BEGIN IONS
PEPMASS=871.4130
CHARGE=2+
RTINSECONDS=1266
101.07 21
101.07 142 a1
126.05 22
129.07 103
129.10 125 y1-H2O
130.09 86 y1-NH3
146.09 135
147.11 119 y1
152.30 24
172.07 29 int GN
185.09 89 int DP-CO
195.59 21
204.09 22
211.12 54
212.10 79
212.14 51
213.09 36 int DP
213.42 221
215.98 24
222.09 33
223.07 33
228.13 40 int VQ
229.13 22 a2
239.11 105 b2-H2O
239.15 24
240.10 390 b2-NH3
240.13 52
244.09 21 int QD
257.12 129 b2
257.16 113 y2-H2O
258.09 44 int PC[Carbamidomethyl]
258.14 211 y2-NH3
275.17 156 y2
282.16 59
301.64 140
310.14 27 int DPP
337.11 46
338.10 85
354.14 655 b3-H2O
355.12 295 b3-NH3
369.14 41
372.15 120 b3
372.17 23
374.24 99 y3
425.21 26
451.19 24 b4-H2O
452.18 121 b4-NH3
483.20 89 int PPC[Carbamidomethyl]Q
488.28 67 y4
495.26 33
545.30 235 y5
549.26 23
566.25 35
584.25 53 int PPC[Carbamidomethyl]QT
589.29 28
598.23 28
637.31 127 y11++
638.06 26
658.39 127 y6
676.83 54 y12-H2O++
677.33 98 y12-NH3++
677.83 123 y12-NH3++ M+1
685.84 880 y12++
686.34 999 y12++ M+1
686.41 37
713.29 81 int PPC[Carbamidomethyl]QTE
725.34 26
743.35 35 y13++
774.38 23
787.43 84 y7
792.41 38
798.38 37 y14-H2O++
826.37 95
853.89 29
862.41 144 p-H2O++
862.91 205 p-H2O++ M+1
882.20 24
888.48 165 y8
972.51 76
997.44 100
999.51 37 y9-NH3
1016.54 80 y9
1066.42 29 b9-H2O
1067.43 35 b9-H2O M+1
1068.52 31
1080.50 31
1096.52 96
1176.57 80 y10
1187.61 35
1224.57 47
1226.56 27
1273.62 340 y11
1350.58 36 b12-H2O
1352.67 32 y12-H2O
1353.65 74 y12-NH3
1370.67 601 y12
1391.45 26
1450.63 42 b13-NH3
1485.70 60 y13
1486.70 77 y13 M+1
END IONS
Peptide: QQDPPC[Carbamidomethyl]QTELGNVQK
Confidence in the match: near certain
Precursor error: +0.8 ppm | Intensity explained: 79% | Backbone bonds with an ion: 13 of 14 | Residues whose order the peaks leave open: none

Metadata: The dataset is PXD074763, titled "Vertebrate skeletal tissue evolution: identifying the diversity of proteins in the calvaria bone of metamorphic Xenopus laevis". Sample origin: Xenopus laevis. The study characterises the protein composition of calvaria (frontoparietal) bone from metamorphic Xenopus laevis tadpoles, to compare variation between sister proteins produced by gene duplication. Bone matrix proteins were extracted sequentially with guanidine (E1) and then EDTA (E2) and analysed by shotgun proteomics. Sample conditions: material: calvaria bone (frontoparietal); time: stage NF60 (metamorphic tadpole). Protein digestion was performed with trypsin. The instrument in this experiment was Q Exactive HF-X; ions were fragmented by HCD.